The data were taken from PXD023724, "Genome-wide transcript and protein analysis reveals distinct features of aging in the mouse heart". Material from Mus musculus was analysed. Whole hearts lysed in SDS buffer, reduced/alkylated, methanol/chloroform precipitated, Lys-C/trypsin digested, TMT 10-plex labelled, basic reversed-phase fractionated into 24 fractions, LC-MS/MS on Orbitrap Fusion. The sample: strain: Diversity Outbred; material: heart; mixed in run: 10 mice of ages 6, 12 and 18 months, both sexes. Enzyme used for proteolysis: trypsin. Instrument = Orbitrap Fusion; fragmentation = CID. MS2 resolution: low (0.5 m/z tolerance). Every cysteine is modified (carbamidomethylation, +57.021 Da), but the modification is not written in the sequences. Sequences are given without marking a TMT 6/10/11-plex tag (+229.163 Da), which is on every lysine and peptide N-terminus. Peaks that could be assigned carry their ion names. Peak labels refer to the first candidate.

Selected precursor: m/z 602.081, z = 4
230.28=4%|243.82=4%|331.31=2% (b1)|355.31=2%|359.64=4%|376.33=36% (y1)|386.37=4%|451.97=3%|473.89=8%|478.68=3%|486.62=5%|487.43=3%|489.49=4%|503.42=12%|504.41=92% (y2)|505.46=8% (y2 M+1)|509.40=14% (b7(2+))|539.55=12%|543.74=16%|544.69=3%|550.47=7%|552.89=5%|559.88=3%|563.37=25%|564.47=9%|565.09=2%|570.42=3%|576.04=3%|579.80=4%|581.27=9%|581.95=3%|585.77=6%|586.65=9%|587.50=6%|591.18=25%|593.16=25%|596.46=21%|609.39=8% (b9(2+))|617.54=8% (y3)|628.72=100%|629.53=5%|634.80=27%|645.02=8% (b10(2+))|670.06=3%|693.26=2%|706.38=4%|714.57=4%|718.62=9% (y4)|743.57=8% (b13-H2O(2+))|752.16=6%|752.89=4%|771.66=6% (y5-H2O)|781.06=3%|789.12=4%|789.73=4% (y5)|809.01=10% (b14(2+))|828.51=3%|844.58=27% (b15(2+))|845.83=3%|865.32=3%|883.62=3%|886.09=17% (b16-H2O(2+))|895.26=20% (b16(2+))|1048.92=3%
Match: TEHGYEASIAGSAIATLQK (confidence 0.99)
Chemical formula: C100[13C]8H175N25[15N]2O34
Monoisotopic mass: 2404.3004 Da
Backbone bonds with an ion: 9 of 18
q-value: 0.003